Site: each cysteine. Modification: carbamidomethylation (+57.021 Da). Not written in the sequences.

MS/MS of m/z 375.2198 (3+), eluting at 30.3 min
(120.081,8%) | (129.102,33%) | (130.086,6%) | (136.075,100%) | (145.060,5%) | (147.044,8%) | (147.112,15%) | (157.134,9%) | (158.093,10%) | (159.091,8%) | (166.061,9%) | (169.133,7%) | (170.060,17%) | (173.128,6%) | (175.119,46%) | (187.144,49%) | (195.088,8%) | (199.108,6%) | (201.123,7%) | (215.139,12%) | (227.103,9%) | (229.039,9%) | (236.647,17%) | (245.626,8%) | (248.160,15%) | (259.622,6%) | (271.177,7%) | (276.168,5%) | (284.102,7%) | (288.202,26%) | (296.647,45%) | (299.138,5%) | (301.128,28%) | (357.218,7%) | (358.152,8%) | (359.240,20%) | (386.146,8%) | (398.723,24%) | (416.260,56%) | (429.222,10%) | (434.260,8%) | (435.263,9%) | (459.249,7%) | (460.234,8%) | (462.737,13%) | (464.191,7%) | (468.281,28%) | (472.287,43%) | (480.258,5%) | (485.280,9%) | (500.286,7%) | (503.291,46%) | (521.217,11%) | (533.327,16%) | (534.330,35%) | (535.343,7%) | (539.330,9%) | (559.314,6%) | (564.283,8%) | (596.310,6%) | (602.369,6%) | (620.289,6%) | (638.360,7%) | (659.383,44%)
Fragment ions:
158.093,y1-NH3
175.119,y1
236.647,y4^2
276.168,y2
468.281,b4
472.287,y4
559.314,y5
638.360,y6-H2O
Peptide candidates:
- KIPEPSPVTR (near certain, 99%)
Formula: C50H86N14O15
Error: -1.9 ppm
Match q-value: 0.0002
Source protein: Kinesin-like protein KIF21A (KIF21A, Q7Z4S6)
Order not shown by the fragments: K1-E4, P7-V8
Likely also present: YYHGVSGALR, 3+, precursor 374.86. Ions: y2 288.202, y3 359.240, y4 416.260, b3 464.191, y5 503.291, b4 521.217, y7 659.383

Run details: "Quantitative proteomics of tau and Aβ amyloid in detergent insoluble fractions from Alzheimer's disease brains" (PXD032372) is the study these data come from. Taxon: Homo sapiens. The peptides come from proteins digested with trypsin. Acquired on Orbitrap Eclipse with HCD.